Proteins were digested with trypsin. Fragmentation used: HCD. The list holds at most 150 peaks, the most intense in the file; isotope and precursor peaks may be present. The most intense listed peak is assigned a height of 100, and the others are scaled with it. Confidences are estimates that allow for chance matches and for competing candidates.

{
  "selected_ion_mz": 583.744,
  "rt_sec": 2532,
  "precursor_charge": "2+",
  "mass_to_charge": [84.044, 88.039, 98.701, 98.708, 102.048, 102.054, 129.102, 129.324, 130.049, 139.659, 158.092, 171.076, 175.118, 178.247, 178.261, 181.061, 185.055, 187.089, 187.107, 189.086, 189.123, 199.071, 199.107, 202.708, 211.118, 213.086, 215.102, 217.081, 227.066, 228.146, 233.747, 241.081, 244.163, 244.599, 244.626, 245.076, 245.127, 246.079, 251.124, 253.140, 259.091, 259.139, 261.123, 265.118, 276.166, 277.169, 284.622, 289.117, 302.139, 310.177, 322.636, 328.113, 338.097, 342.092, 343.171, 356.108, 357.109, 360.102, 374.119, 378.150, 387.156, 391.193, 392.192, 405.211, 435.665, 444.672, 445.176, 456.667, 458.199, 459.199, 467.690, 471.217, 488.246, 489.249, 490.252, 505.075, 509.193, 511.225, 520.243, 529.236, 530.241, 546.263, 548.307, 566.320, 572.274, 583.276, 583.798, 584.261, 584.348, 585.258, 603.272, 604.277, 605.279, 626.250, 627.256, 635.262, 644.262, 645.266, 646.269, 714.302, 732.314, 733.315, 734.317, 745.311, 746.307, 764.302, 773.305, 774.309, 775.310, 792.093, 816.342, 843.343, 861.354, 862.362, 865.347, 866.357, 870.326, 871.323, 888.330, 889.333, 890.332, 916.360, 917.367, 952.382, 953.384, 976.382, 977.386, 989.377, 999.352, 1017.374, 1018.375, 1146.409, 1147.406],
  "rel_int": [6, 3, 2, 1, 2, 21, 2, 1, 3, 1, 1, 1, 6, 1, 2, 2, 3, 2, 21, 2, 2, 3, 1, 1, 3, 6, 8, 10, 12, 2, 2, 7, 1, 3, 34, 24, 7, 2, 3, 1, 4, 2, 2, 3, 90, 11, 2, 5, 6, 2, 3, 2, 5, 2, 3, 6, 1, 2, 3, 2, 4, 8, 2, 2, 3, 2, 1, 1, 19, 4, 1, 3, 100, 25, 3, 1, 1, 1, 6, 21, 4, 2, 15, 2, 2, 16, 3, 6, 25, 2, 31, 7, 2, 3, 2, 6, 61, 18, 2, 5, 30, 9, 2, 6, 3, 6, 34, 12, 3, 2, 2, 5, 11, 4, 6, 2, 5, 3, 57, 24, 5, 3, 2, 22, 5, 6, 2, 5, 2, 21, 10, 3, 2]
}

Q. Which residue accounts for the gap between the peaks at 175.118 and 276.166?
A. Gap of 101.048 observed, consistent with residue mass 101.048 for threonine (T).

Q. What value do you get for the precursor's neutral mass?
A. The value is 1165.473 Da, the product of (m/z − 1.00728) and 2.

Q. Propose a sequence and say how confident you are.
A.
1. DVSTEDDETR, probability 0.99

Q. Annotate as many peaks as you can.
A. 84.04: E-H2O immonium | 88.04: a1 | 102.05: E immonium | 158.09: y1-NH3 | 175.12: y1 | 187.11: a2 | 215.10: b2 | 259.14: y2-NH3 | 276.17: y2 | 277.17: y2+i | 342.09: int. EDD-H2O | 360.10: int. EDD | 405.21: y3 | 467.69: y8-H2O²⁺ | 635.26: y5 | 764.30: y6 | 865.35: y7 | 866.36: y7+i | 952.38: y8 | 953.38: y8+i
Apparently also in the isolation window: ARDDADEDEEDPDTR, 3+, precursor 583.57. Ions: 228.15: b2 | 343.17: b3 | 391.19: y3 | 458.20: b4 | 488.25: y4 | 529.24: b5 | 603.27: y5 | 644.26: b6 | 732.31: y6 | 773.31: b7 | 861.35: y7 | 888.33: b8 | 976.38: y8 | 1017.37: b9 | 1146.41: b10